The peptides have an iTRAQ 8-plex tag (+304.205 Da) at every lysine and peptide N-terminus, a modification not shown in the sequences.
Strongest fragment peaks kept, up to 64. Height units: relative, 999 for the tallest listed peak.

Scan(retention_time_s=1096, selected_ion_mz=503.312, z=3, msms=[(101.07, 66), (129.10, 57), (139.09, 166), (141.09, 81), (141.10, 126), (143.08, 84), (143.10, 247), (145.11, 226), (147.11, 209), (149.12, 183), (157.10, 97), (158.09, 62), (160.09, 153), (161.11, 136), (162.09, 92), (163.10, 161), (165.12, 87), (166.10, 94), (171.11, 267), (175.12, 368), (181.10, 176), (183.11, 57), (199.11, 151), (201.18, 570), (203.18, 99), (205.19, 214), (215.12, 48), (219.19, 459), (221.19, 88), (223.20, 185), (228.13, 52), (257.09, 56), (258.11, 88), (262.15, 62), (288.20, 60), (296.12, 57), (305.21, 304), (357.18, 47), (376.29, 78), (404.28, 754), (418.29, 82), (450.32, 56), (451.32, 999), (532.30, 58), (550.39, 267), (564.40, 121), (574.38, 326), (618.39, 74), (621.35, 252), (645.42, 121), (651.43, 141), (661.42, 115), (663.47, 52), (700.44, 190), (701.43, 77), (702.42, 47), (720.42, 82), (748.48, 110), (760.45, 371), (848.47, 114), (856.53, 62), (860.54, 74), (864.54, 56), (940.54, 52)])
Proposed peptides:
1. VVAADPTVK, 99%
Mods: only the fixed ones | Molecular formula: C54[13C]14H118N16[15N]2O19 | Theoretical neutral mass: 1506.9231 Da
Annotation: int(AAD) (258.11); whole tag (305.21); int(VAAD) (357.18); b1 (404.28); y1 (451.32); y2 (550.39); b3 (574.38); b4 (645.42); y3 (651.43); y4 (748.48); b5 (760.45); b7-H2O (940.54)

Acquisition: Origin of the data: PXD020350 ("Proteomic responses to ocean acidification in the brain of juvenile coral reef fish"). The origin of the sample is Acanthochromis polyacanthus. Conditions of this sample: material: whole brain; time: juvenile, 5 weeks old; extract: protein, tryptic peptides, SCX fractionated; mixed channels: control and elevated CO2 (short-term, long-term, inter-generational) for sensitive and tolerant parental phenotypes. Proteolysis: trypsin. Instrument of acquisition: Q Exactive HF.